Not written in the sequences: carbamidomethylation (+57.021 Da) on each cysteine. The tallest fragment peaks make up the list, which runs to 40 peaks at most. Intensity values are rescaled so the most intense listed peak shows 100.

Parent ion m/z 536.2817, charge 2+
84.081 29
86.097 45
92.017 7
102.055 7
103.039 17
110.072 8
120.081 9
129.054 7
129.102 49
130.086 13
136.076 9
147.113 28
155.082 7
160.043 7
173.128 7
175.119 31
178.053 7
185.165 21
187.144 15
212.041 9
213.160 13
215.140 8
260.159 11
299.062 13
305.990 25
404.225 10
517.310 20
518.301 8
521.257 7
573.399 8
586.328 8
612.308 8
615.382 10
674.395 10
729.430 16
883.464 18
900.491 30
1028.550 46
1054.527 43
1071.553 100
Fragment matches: 175.119 y1 +R; 674.395 y5; 900.491 y7 +PE; 612.308 b6; 883.464 y7-NH3; 1071.553 parent; 86.097 imm(L/I); 102.055 imm(E)
Rank 1: (carb)-GAPETIRER
Confidence: strong, 85%
Intensity explained: 33%; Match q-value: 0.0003; Protein match: Endoplasmic reticulum transmembrane helix translocase (SPF1, P39986); Protein positions: 605-613; Neutral mass: 1070.549 Da; Order not shown by the fragments: G1-A2, P3-E4, T5-I6, R7-E8

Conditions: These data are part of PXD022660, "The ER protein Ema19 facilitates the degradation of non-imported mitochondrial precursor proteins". Organisms in this study: Chlamydomonas reinhardtii and Saccharomyces cerevisiae. The study asks how the ER membrane protein Ema19 affects the fate of mitochondrial precursor proteins that fail to be imported in yeast. Experimental condition: material: cell lysate; medium: full medium with 2% glucose; extract: GFP-Trap co-immunoprecipitation, on-bead tryptic digest. Proteins were cut into peptides with trypsin. The experiment used Q Exactive HF as its mass spectrometer. The software merged each recognised isotope cluster into one peak at charge 1.